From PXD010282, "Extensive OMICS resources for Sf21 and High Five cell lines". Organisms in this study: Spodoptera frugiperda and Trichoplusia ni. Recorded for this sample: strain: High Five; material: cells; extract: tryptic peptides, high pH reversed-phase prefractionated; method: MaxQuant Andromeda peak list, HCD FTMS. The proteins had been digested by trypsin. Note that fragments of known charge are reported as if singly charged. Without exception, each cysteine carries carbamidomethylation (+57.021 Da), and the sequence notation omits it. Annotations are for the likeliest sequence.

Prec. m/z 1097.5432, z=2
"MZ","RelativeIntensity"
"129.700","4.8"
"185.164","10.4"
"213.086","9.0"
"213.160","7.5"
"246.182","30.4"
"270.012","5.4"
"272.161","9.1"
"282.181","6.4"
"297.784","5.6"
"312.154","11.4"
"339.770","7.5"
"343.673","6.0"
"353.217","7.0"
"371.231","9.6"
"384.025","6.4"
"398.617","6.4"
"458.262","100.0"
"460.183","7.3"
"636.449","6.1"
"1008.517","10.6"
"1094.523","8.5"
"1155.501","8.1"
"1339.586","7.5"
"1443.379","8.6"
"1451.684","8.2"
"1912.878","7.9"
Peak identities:
| m/z | ion |
|---|---|
| 246.182 | y2 +VK |
| 458.262 | y4 +PD |
| 1094.523 | y9 |
| 213.160 | b2 +LV |
| 371.231 | b4 +SA |
| 282.181 | b3-H2O |
| 353.217 | b4-H2O |
| 185.164 | a2 |
| 213.086 | internal PD |
| 272.161 | internal SAL |
| 312.154 | internal VPD |
Proposed peptide: LVSALMEENLMNYEVPDVK - highly likely
Elemental formula: C96H156N22O32S2; Calculated mass: 2193.0697 Da; Intensity explained: 66%; Bond coverage: 5 of 18; Taxon: Trichoplusia ni; Neutral mass: 2193.072 Da